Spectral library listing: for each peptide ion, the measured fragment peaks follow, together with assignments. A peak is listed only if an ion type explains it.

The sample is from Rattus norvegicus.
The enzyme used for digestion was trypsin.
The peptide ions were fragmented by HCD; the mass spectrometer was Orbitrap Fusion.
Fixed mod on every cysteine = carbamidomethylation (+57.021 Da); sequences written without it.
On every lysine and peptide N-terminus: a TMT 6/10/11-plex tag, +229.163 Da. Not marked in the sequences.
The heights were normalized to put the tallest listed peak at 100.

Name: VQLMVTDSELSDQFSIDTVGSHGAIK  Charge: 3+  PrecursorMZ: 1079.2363
120.08 40 imm F
173.13 5 int(VT-CO)
199.07 5 int(TD-H2O)
201.12 7 int(VT)
203.07 7 int(DS)
217.08 7 int(TD)
230.17 100 cleaved tag
244.09 6 int(DQ)
298.14 6 int(VTD-H2O)
301.24 12 a1+
316.15 5 int(VTD)
329.24 20 b1+
376.28 36 y1+
377.74 7 y5++
429.30 5 a2+
457.30 34 b2+
489.36 15 y2+
542.39 10 a3+
560.40 15 y3+
570.38 39 b3+
617.42 32 y4+
701.42 53 b4+
754.48 13 y5+
800.49 38 b5+
841.51 5 y6+
898.53 13 y7+
901.54 8 b6+
1016.57 38 b7+
1085.59 8 b8-H2O+
1103.60 13 b8+
1204.65 6 a9+
1214.63 9 b9-H2O+
1232.64 16 b9+
1345.73 5 b10+
Conf.: 99%

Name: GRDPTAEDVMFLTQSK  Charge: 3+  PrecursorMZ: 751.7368
120.08 14 imm F
222.15 2 b2++
230.17 35 cleaved tag
279.66 9 b3++
287.19 2 b1+
376.28 21 y1+
414.23 2 b6++
463.31 22 y2+
478.75 6 b7++
514.21 3 int(PTAED)
527.26 4 b8-H2O++
536.27 100 b8++
541.29 7 b3-NH3+
558.32 9 b3+
574.34 5 y3-NH3+
585.80 20 b9++
591.37 10 y3+
651.32 13 b10++
674.40 2 y4-H2O+
692.41 20 y4+
724.86 4 b11++
739.39 3 b5-NH3+
805.50 9 y5+
810.43 2 b6-NH3+
952.57 5 y6+
956.50 2 b7+
1054.50 5 b8-NH3+
1071.53 22 b8+
1170.59 4 b9+
1273.64 6 a10+
1301.64 3 b10+
Conf.: 99%

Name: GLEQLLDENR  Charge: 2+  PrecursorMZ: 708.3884
158.09 12 y1-NH3+
175.12 42 y1+
217.08 4 int(DE-CO)
229.12 6 int(LD)
230.17 40 cleaved tag
240.10 8 int(EQ-H2O)
242.15 4 int(QL)
243.13 5 int(LE)
245.08 8 int(DE)
258.11 6 int(EQ)
259.20 9 a1+
272.14 32 y2-NH3+
287.19 28 b1+
289.16 62 y2+
353.18 8 int(LEQ-H2O)
371.19 9 int(LEQ)
372.28 21 a2+
400.19 10 y3-H2O+
400.28 30 b2+
401.18 12 y3-NH3+
418.20 78 y3+
501.32 15 a3+
516.20 9 y4-NH3+
529.32 59 b3+
533.23 11 y4+
629.29 3 y5-NH3+
629.38 19 a4+
646.32 10 y5+
657.38 100 b4+
699.87 6 p-NH3++
742.47 22 a5+
753.44 4 b5-NH3+
759.40 8 y6+
770.46 47 b5+
870.43 6 y7-NH3+
883.54 10 b6+
887.46 13 y7+
998.57 42 b7+
1016.50 12 y8+
1127.61 6 b8+
1129.58 7 y9+
Conf.: 99%